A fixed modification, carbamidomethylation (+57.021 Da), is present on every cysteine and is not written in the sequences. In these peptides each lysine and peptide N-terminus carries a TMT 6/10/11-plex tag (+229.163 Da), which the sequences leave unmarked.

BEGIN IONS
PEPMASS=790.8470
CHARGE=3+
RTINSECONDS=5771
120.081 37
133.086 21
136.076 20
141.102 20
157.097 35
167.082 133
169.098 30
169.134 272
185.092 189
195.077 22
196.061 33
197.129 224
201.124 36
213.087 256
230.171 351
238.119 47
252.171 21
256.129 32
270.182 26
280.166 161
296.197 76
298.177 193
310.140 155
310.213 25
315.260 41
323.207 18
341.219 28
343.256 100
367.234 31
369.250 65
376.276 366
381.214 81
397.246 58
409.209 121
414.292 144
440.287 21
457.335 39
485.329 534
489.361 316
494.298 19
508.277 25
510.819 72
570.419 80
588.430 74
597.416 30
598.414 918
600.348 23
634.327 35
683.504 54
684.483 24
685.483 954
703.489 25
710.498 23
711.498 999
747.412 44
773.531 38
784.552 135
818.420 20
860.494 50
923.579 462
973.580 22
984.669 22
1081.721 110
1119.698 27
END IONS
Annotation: 376.276 = y1 +K, 489.361 = y2 +L, 588.430 = y3 +V, 685.483 = y4 +P, 784.552 = y5 +V, 984.669 = y7 +SI, 1081.721 = y8 +P, 343.256 = b1 +L, 414.292 = b2 +A, 485.329 = b3 +A, 598.414 = b4 +I, 711.498 = b5 +I, 923.579 = b7 +PD, 1119.698 = b9 +PV, 570.419 = y3-H2O, 315.260 = a1, 457.335 = a3, 683.504 = a5, 141.102 = internal AP-CO, 157.097 = internal PS-CO, 167.082 = internal PS-H2O, 169.098 = internal AP, 169.134 = internal PV-CO, 185.092 = internal PS, 197.129 = internal PV, 201.124 = internal SI, 213.087 = internal PD, 238.119 = internal APS-H2O, 256.129 = internal APS, 270.182 = internal VVA, 280.166 = internal PSI-H2O, 296.197 = internal PVV, 298.177 = internal PSI, 310.140 = internal PDP, 310.213 = internal IVP, 367.234 = internal PVVA, 369.250 = internal AAII, 397.246 = internal PSIV, 409.209 = internal PDPV, 494.298 = internal PSIVP, 508.277 = internal PDPVV, 230.171 = whole tag
Potential peptides: {"LAAIIPDPVVAPSIVPVLK": "firm, 99%"}
Molecular formula: C108[13C]8H198N22[15N]2O27 | Calculated mass: 2369.5067 Da
Probable second peptide in the scan: TTSDLLLVMSNLYSLNAGSLTM(ox)SEK [z=4] - 634.327 = b4, 747.412 = b5, 860.494 = b6, 973.580 = b7

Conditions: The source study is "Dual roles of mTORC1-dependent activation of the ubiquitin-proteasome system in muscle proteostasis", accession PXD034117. organism=Mus musculus. Sample conditions: material: skeletal muscle. The digestion used trypsin. Measured on Q Exactive HF.